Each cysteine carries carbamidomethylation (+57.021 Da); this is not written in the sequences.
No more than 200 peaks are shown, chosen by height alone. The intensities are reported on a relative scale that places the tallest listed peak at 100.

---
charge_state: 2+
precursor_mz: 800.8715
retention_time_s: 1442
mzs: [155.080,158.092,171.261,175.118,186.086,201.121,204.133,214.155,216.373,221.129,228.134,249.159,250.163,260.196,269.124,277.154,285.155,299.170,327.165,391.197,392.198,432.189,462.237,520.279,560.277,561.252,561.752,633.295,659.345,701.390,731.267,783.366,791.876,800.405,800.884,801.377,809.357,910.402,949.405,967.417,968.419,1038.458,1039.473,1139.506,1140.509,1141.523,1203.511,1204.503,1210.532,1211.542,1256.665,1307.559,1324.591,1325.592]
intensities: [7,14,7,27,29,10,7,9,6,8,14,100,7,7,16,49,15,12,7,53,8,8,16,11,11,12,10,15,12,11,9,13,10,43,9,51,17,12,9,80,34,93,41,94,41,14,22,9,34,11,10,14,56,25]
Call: YLNATAGTCEEMIK
P(correct): 0.99
Formula: C67H109N17O24S2 | Calculated mass: 1599.7273 Da | Backbone bonds with an ion: 9 of 13 | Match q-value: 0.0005 | Precursor neutral mass: 1599.728 Da | Peptide ends: one end was not made by the enzyme
Fragment annotation:
260.196	y2
520.279	y4
809.357	y6
910.402	y7
967.417	y8
1038.458	y9
1139.506	y10
1210.532	y11
1324.591	y12
277.154	b2
391.197	b3
462.237	b4
949.405	y8-H2O
561.252	y10-H2O++
1307.559	y12-NH3
249.159	a2
791.876	prec-H2O++
158.092	internal-NA-CO
186.086	internal-NA
228.134	internal-LN
299.170	internal-LNA
250.163	a2 isotope
392.198	b3 isotope
561.752	y10-H2O++ isotope
968.419	y8 isotope
1140.509	y10 isotope
1211.542	y11 isotope
1325.592	y12 isotope

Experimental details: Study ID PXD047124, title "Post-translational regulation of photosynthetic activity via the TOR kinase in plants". Source organism: Nicotiana benthamiana. Experimental condition: material: leaf; treatment: biotin labelling; time: 30 min; extract: streptavidin enrichment of biotinylated proteins. The sample was digested using trypsin. Spectra were recorded on Q Exactive using HCD fragmentation.